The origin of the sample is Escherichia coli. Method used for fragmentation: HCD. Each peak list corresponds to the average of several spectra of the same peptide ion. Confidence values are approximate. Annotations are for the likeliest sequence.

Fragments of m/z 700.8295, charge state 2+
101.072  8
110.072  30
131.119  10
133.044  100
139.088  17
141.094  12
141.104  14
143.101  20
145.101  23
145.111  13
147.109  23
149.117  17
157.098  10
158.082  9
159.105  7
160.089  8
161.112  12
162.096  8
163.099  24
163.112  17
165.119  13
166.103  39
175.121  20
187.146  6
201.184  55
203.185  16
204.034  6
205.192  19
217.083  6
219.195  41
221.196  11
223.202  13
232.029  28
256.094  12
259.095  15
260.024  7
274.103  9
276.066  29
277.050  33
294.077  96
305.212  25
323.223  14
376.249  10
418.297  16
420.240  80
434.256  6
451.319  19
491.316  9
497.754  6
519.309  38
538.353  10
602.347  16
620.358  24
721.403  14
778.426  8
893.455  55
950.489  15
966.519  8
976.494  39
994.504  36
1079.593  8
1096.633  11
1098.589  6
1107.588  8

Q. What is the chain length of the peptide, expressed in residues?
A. Residue count: 10.

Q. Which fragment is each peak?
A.
y2: 294.077
b1: 420.240
b2: 519.309
b3: 620.358
b4: 721.403
b5: 778.426
b6: 893.455
b7: 994.504
b8: 1107.588
y2-18: 276.066
b3-18: 602.347
b7-18: 976.494
a2: 491.316
a7: 966.519
a8: 1079.593
internal-TGD-18: 256.094
internal-TGD: 274.103
imm C(cam): 133.044
cleaved tag: 305.212

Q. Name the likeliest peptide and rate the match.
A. [iTRAQ8plex]-DVTTGDTLC[Carbamidomethyl]D - 99%

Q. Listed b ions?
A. b1, b2, b3, b4, b5, b6, b7 and b8.

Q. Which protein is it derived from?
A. Elongation factor G (fusA, P0A6M8), residues 390 to 399.